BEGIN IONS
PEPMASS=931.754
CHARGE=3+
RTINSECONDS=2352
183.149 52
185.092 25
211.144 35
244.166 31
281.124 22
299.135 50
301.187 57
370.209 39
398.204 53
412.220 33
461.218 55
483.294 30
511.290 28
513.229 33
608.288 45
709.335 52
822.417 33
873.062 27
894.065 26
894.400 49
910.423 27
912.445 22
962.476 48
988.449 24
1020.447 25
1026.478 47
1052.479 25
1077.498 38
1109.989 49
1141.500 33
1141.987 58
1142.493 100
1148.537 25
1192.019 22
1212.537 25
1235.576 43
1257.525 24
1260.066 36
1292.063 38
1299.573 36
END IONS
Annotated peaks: no ion series assigned
ID: unknown

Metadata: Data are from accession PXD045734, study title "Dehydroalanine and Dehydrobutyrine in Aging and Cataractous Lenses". The biological source of the sample is Homo sapiens. Recorded for this sample: material: lens fiber cells; extract: urea-insoluble fraction. Digest: trypsin. Acquired on Q Exactive with HCD.